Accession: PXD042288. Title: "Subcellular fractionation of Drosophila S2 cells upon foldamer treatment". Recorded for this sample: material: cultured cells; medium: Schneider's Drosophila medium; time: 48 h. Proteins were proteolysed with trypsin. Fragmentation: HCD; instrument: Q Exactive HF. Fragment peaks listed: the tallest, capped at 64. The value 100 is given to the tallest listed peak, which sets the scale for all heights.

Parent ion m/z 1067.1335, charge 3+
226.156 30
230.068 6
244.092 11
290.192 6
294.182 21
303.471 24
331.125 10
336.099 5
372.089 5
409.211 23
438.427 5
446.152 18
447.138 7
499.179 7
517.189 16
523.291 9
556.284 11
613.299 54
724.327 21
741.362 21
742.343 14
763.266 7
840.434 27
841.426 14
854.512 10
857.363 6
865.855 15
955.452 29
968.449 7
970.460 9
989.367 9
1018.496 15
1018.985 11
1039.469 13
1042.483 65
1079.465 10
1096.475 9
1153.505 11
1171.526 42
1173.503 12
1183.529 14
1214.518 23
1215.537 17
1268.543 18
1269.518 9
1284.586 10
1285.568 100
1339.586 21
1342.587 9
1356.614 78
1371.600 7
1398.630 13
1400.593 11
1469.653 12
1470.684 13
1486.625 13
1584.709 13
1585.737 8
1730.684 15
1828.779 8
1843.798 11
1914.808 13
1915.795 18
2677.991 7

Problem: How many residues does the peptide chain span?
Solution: Residues: 30.

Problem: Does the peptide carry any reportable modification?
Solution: None.

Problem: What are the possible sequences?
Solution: SQDDAPKPEAGSTSDEDLANESDVQGFDFK 99%

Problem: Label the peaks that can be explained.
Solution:
y2: 294.182
y3: 409.211
y4: 556.284
y5: 613.299
y6: 741.362
y7: 840.434
y8: 955.452
y9: 1042.483
y10: 1171.526
y11: 1285.568
y12: 1356.614
y14: 1584.709
y16: 1828.779
y17: 1915.795
b3: 331.125
b4: 446.152
b5: 517.189
b7: 742.343
b9: 968.449
b10: 1039.469
b11: 1096.475
b12: 1183.529
b13: 1284.586
b14: 1371.600
b15: 1486.625
b17: 1730.684
b17^2: 865.855
b18: 1843.798
b19: 1914.808
b21^2: 1079.465
y10-H2O: 1153.505
y11-NH3: 1268.543
y12-NH3: 1339.586
b5-H2O: 499.179
b7-H2O: 724.327
internal PK: 226.156
internal QD: 244.092
internal SDED: 447.138
internal PKPEA: 523.291